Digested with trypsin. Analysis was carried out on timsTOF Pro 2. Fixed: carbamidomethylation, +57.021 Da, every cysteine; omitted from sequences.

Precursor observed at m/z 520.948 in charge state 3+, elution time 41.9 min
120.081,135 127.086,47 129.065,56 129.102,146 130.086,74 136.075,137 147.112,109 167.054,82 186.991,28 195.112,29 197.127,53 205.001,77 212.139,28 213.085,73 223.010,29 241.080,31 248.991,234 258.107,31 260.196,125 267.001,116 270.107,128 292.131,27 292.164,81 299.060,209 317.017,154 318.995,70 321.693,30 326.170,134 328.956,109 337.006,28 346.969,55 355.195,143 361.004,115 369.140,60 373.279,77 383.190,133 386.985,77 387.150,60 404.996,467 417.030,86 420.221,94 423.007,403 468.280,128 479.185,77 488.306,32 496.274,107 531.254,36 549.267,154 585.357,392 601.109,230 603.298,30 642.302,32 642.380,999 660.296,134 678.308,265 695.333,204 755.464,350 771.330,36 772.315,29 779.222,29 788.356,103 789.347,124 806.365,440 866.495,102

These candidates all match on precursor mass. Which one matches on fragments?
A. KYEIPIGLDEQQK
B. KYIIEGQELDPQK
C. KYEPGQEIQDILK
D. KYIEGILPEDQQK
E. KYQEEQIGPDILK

E: KYQEEQIGPDILK.

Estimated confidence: confident
Assigned peaks: y1-H2O at 129.10; y1-NH3 at 130.09; imm. Y at 136.08; y1 at 147.11; internal PD at 213.09; internal QE at 258.11; y2 at 260.20; internal GPD at 270.11; b2 at 292.16; y6^2+ at 321.69; internal PDI at 326.17; internal QEE-H2O at 369.14; y3 at 373.28; internal IGPD at 383.19; internal QEE at 387.15; b3 at 420.22; y4 at 488.31; b4-H2O at 531.25; b4 at 549.27; y5 at 585.36; y6 at 642.38; b5-H2O at 660.30; b5 at 678.31; y7 at 755.46; b6-H2O at 788.36; b6 at 806.37; y8-NH3 at 866.50